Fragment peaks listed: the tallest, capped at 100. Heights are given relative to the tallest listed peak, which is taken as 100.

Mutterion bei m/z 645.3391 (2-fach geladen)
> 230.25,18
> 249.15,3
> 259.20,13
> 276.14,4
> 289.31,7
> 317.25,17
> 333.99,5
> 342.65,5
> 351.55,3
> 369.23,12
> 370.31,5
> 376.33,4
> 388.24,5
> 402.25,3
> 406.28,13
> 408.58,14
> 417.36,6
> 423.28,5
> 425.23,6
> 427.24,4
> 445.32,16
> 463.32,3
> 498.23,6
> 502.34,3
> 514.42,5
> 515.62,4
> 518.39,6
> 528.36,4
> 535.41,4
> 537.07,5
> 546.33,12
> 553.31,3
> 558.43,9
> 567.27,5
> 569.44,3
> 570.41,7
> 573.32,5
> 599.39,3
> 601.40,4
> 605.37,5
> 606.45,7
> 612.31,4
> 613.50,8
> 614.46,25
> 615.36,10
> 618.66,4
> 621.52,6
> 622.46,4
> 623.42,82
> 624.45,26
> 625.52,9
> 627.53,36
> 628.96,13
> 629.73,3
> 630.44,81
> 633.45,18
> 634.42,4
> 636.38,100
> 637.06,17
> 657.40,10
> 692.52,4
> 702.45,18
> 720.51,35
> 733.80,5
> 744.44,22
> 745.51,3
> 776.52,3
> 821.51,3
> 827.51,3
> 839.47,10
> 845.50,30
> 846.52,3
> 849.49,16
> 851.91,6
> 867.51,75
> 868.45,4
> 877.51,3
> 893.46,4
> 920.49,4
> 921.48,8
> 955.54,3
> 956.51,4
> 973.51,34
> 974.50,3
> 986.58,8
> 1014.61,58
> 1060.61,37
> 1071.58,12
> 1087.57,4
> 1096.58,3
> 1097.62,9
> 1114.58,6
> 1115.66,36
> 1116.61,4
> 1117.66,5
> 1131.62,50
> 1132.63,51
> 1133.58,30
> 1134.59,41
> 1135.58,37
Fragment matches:
y2 +TR 276.14
y3 +F 423.28
y4 +F 570.41
y5 +S 657.40
y6 +S 744.44
y7 +T 845.50
y8 +Q 973.51
b1 +(+229.16)-S 317.25
b2 +Q 445.32
b3 +T 546.33
b4 +S 633.45
b5 +S 720.51
b6 +F 867.51
b7 +F 1014.61
b8 +T 1115.66
y2-17 259.20
y3-17 406.28
y4-17 553.31
y7-18 827.51
y8-18 955.54
y8-17 956.51
b2-18 427.24
b3-18 528.36
b5-18 702.45
b6-18 849.49
b8-18 1097.62
a1 289.31
a2 417.36
a3 518.39
a6 839.47
a7 986.58
precursor-18^2 636.38
b4 isotope 634.42
y6 isotope 745.51
y7 isotope 846.52
b6 isotope 868.45
y8 isotope 974.50
b8 isotope 1116.61
Proposed peptide: (+229.16)-SQTSSFFTR
Certainty: confident
Precursor error: +1.7 ppm
Matched intensity: 44%
Cleavages seen: 8 of 8
Source protein: E3 ubiquitin-protein ligase RNF34 (RNF34, Q969K3)
Location: 169-177
Species: Homo sapiens

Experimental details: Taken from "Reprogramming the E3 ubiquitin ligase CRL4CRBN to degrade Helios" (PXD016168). This sample is of Homo sapiens origin. Recorded for this sample: run type: fraction series; strain: Jurkat; material: cells; health: T-cell acute lymphoblastic leukemia cell line; time: 4 hours; tmt channels: vehicle (DMSO) x3, ALV1 1 µM, ALV2 1 µM; fraction: 23. The protein sample was treated with trypsin for digestion. Fragmentation was carried out by CID, with Orbitrap Fusion Lumos as the instrument. Fragment tolerance: 0.5 m/z.